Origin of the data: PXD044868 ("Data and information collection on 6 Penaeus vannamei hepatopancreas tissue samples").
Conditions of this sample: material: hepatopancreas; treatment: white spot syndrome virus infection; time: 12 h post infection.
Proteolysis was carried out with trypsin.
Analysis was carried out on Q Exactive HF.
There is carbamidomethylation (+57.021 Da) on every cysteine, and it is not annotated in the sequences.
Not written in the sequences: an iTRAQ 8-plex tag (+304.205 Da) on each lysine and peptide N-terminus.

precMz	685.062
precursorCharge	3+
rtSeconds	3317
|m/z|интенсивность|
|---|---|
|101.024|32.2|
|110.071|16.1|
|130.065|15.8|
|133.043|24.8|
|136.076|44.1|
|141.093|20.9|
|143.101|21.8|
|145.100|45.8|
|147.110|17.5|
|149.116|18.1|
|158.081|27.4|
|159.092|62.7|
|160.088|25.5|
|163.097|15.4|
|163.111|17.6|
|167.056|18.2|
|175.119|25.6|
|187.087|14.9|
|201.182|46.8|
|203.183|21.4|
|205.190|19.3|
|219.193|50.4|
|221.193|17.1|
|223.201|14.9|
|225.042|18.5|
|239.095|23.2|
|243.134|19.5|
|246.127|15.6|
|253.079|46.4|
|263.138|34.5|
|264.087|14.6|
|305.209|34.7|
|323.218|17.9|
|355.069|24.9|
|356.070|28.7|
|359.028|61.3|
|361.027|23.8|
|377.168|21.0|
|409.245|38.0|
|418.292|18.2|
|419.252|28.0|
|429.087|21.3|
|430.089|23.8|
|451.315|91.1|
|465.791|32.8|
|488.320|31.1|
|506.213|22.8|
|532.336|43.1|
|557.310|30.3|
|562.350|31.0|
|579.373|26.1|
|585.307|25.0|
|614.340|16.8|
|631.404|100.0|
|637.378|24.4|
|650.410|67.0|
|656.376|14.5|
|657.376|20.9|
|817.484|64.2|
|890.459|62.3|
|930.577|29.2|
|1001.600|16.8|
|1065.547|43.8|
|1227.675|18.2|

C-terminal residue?
Residue: lysine (K).

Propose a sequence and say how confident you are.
{"NIVWIAECIAQK": "99%"}

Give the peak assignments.
y1 451.315, y2 579.373, y3 650.410, b1 419.252, b2 532.336, b3 631.404, b4 817.484, b6 1001.600, y2-NH3 562.350, imm(C(cam)) 133.043, imm(W) 159.092, intact tag 305.209

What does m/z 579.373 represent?
The m/z 579.373 peak is y2, meaning the last 2 residues (QK), charge 1+.